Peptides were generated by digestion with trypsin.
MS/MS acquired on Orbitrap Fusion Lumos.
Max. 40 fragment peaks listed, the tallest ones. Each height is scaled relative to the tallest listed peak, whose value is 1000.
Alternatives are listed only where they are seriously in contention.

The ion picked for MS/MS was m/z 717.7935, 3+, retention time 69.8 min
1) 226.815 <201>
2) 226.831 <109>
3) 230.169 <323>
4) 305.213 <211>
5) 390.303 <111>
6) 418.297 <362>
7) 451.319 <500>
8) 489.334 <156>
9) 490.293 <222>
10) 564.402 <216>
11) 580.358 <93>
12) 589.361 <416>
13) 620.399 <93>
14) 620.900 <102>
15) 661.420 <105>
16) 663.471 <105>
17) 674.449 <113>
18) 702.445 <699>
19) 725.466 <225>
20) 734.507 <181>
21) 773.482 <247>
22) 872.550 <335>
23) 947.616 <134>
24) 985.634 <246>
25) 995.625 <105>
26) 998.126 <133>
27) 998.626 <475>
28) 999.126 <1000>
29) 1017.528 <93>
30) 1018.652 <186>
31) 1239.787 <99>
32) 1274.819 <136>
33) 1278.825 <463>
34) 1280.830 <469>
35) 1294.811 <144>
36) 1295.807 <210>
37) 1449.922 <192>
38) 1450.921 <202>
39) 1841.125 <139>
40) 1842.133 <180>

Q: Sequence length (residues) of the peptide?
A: 12 amino acid residues.

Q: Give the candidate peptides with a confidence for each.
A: (tmtpro)-GQVLPIGGLK(tmtpro)EK(tmtpro)
Certainty: 0.99

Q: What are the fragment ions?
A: b4 (702.445) | y1 (451.319) | b3 (589.361) | y8 2+ (725.466) | b2 (490.293) | whole tag (305.213) | y8 isotope (1450.921) | y8 (1449.922) | a4 (674.449) | y6 2+ isotope (620.900) | y6 (1239.787) | y6 2+ (620.399) | y2 (580.358)
Probable co-eluting peptide: (tmtpro)-LAGGVAVIK(tmtpro) (2+, m/z 718.48): b2 (489.334) | y2 (564.402) | y3 (663.471) | y4 (734.507) | b6 (773.482) | b7 (872.550) | y7 (947.616) | b8 (985.634) | y8 (1018.652)